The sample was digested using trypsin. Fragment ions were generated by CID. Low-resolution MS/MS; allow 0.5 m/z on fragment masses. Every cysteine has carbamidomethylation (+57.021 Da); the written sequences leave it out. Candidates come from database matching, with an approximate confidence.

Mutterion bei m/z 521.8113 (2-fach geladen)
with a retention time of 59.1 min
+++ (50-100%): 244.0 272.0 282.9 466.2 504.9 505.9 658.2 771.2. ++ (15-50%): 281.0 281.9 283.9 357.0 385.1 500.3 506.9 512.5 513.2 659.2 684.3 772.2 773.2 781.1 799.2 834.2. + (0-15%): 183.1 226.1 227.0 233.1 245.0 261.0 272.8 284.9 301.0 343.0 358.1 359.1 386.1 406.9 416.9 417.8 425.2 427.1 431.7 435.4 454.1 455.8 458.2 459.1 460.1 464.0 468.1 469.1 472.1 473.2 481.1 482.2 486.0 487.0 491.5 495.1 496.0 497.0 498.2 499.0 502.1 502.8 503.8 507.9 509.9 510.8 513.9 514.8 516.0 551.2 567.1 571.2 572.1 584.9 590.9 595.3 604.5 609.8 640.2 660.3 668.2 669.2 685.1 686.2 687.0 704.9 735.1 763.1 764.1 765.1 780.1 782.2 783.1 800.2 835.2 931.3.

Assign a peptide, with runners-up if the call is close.
DGVLTVTIPK - 99%

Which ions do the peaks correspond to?
y_2 244.0, y_4 458.2, y_6 658.2, y_7 771.2, b_3 272.0, b_4 385.1, b_5 486.0, b_7 686.2, b_8 799.2, y_2-18 226.1, b_5-18 468.1, b_6-18 567.1, b_7-18 668.2, y_3 or a_4 357.0, y_4 M+1 459.1, y_6 M+1 659.2, y_7 M+1 772.2, b_8 M+1 800.2

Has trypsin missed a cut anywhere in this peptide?
There are none.

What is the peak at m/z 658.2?
The peak at m/z 658.2 comes from y_6, that is, the last 6 residues (TVTIPK), charge 1+.